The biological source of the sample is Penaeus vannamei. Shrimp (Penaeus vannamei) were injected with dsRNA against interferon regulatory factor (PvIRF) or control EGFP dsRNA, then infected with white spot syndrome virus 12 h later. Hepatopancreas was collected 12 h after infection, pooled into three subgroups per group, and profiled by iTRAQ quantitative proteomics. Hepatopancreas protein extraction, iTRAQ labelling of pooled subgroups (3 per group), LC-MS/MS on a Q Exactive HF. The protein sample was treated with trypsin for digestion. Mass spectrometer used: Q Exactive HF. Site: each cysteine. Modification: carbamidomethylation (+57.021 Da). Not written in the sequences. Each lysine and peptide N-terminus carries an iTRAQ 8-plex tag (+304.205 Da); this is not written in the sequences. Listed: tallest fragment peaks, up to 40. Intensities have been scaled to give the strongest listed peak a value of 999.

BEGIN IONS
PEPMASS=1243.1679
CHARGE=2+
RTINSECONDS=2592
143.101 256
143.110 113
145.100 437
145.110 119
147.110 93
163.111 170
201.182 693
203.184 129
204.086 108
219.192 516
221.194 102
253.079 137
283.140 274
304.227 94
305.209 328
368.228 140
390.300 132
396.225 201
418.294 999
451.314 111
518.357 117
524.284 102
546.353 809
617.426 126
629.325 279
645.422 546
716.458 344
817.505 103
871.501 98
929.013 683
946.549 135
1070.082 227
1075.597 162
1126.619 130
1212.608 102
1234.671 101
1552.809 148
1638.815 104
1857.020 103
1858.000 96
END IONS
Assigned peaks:
* 629.325 = y6
* 418.294 = b1
* 546.353 = b2
* 645.422 = b3
* 716.458 = b4
* 817.505 = b5
* 946.549 = b6
* 1075.597 = b7
* 871.501 = b10^2+
* 1857.020 = b11
* 929.013 = b11^2+
* 1070.082 = b14^2+
* 1126.619 = b15^2+
* 390.300 = a1
* 518.357 = a2
* 617.426 = a3
* 283.140 = internal PAN
* 396.225 = internal PANI
* 524.284 = internal PANIQ
* 305.209 = intact tag
Likeliest peptide: LQVATEESFKDPANIQS (firm)
Molecular formula: C95[13C]14H177N27[15N]2O36
Monoisotopic mass: 2484.3321 Da
Precursor mass error: -4.4 ppm
Share of listed intensity explained: 61%
Bond coverage: 11 of 16
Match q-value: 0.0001
Source protein: Spectrin alpha chain (C7M84_018870, A0A3R7LUE4)
Residues: 1519-1535
Protein's organism: Penaeus vannamei
Observed mass: 2484.321 Da
Specificity: one end was not made by the enzyme